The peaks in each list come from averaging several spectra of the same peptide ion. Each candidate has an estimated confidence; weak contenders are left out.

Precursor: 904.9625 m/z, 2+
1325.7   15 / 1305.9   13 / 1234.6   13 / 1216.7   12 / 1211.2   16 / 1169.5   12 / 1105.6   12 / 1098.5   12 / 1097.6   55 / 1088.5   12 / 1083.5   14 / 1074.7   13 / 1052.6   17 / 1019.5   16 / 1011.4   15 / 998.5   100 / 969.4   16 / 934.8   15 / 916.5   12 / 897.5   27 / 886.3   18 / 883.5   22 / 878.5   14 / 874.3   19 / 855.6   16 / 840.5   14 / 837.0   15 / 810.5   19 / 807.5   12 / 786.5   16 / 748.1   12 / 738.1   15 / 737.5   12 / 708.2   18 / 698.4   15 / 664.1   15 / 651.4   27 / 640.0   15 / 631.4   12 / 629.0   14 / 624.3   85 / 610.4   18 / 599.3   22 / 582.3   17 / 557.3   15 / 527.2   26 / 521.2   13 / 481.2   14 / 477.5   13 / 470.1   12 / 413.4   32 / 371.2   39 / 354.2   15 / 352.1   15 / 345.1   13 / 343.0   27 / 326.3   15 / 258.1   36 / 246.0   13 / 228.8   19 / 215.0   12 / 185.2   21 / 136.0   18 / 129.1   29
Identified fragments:
470.1 y5
527.2 y6 +G
624.3 y7 +P
810.5 y8 +W
897.5 y9 +S
998.5 y10 +T
1097.6 y11 +V
1325.7 y13 +DI
258.1 b2 +QE
599.3 b5 +IID
354.2 b3-NH3
582.3 b5-NH3
371.2 y4 or b3
1098.5 y11 isotope
Possible identities:
- QEIIDIVTSWPGVSGAH | very strong
Formula: C81H125N21O26 | Monoisotopic mass: 1807.9105 Da | Share of listed intensity explained: 38% | Cleavages seen: 10 of 16 | Protein match: Cation-efflux pump FieF (fieF, P69380) | Protein positions: 216-232

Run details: The material is from Escherichia coli. How were the ions fragmented? By HCD. Fragment masses are of low resolution, good to about 0.5 m/z.